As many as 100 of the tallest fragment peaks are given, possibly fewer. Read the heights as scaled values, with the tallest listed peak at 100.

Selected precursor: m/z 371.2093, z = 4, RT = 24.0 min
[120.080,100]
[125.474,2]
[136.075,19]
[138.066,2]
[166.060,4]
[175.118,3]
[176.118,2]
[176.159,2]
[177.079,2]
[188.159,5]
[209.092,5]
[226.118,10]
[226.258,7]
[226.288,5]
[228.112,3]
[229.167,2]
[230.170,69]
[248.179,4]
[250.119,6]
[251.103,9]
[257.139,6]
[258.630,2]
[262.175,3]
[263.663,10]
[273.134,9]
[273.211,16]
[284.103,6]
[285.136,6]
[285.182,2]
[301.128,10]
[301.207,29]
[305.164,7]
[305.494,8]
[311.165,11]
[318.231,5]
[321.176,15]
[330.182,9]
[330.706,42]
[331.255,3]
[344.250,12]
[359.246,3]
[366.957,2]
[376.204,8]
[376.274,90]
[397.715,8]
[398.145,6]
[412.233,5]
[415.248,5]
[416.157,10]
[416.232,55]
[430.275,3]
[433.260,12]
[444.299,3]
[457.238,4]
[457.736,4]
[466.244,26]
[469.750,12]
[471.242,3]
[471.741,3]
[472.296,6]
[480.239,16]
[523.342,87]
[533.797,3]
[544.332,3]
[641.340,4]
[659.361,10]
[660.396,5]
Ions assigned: {"120.080": "F immonium", "136.075": "Y immonium", "230.170": "tag ion", "257.139": "int. HF-28", "262.175": "y2^2", "263.663": "b3-18^2", "273.134": "int. YH-28", "285.136": "int. HF", "301.128": "int. YH", "321.176": "b4-18^2", "330.182": "b4^2", "330.706": "y3^2", "359.246": "y1-17", "366.957": "prec-17^4", "376.274": "y1", "412.233": "y4^2", "416.157": "int. DYH", "469.750": "y5^2", "471.242": "b6-18^2", "471.741": "b6-18^2 13C", "480.239": "b6^2", "523.342": "y2", "544.332": "b3", "641.340": "b4-18", "659.361": "b4", "660.396": "y3"}
Best hit: ADK[TMT6plex]DYHFK[TMT6plex]
Match confidence: fairly high
Precursor mass error: +0.1 ppm; Backbone bonds with an ion: 5 of 7; Species: Homo sapiens; Neutral mass: 1480.808 Da

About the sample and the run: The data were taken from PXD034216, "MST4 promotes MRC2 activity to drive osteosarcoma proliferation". Species: Homo sapiens. Sample conditions: strain: SaOS-2; material: osteosarcoma cells; tmt mix: MST4 overexpression and empty vector control, three replicates each. Digestion of the proteins employed trypsin. Instrument: Orbitrap Fusion, HCD.